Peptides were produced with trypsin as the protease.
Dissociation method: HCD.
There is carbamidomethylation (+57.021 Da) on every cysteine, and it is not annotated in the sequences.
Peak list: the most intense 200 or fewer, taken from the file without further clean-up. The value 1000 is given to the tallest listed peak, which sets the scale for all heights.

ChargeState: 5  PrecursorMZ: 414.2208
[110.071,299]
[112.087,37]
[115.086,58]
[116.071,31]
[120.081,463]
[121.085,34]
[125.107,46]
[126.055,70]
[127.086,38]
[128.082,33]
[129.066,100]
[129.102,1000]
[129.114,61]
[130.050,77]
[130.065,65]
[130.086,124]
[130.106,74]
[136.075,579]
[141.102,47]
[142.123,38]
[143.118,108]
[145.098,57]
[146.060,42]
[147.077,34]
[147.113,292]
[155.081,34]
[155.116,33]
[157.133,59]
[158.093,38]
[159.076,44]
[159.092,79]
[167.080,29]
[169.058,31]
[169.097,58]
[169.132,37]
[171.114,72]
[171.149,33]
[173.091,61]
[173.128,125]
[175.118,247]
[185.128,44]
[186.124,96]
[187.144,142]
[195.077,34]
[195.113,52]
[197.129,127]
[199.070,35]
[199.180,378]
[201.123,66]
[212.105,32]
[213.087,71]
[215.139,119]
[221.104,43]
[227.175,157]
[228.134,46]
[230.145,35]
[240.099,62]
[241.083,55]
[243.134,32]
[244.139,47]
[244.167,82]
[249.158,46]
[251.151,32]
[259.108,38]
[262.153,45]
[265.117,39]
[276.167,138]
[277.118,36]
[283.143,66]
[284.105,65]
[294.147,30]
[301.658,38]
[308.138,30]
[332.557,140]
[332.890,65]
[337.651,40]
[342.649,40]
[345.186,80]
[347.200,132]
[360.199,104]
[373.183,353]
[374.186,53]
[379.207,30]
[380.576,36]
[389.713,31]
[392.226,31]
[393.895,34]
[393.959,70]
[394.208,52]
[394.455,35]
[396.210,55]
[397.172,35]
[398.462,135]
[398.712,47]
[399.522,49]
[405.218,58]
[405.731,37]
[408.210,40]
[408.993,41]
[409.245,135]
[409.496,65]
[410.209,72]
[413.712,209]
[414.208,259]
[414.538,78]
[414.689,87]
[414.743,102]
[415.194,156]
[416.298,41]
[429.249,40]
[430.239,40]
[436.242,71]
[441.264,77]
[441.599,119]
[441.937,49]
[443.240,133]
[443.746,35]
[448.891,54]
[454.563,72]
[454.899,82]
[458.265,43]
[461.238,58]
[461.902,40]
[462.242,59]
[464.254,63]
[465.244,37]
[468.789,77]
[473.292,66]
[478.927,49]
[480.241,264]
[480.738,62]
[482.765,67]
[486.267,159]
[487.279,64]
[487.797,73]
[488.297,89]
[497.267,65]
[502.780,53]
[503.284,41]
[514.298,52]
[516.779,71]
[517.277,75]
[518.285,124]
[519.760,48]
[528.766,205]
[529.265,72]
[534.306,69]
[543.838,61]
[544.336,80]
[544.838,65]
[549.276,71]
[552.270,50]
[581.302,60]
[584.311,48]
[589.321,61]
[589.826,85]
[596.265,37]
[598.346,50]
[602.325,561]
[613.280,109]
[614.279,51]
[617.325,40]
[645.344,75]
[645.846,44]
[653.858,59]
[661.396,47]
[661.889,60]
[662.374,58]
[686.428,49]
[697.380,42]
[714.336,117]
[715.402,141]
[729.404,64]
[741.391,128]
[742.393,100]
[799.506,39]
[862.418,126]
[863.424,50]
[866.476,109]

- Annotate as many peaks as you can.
  147.113 = y1; 416.298 = y3; 686.428 = y6; 799.506 = y7; 468.789 = y8++; 534.306 = y9++; 598.346 = y10++; 662.374 = y11++; 244.139 = b2; 373.183 = b3; 486.267 = b4; 129.102 = y1-H2O; 130.086 = y1-NH3; 589.826 = y10-NH3++; 653.858 = y11-NH3++; 129.114 = a1; 345.186 = a3; 110.071 = Imm-H; 112.087 = Imm-R-NH3; 374.186 = b3 13C

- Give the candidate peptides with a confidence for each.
  RSELEEQQMHLNVGLRK
Confidence: high, 99%
Other possibilities: n/a